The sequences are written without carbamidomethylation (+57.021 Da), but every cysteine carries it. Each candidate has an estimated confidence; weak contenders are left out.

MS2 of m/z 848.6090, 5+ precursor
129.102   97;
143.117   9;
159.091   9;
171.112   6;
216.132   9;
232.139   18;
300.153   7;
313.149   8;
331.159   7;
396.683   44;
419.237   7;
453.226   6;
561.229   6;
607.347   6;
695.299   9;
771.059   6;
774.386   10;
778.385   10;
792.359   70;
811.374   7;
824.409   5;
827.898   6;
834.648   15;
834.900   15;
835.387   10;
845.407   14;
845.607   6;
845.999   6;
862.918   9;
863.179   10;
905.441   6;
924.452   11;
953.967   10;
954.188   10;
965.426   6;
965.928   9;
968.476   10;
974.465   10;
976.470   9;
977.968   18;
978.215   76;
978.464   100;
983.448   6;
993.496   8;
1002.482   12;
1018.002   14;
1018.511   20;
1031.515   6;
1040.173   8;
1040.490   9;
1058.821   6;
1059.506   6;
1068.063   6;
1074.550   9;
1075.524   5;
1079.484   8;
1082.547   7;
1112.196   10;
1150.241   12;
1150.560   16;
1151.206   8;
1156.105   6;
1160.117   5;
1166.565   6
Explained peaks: y2 at 232.139, y7 at 792.359, y7(2+) at 396.683, y8 at 905.441, y8(2+) at 453.226, y16(2+) at 968.476, y17(2+) at 1018.002, b3 at 331.159, b17(2+) at 965.426, b28(3+) at 1112.196, b3-H2O at 313.149, PGQYD internal at 561.229, imm W at 159.091, b17(2+) isotope at 965.928, y17(2+) isotope at 1018.511
Ranking:
  DSKPPGNLKECSPWMSDFKVEFLRNELEIPGQYDGR (confidence 60%)
Measured neutral mass: 4238.009 Da

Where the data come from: Derived from Homo sapiens. Experimental condition: extract: whole proteome; method: triplex SILAC (light/medium/heavy), basic reversed-phase fractionation, Q Exactive; silac mix: light lenalidomide 1 uM, medium lenalidomide 10 uM, heavy DMSO; fraction: 19. The enzyme used for digestion was trypsin. For these spectra the fragmentation method was HCD.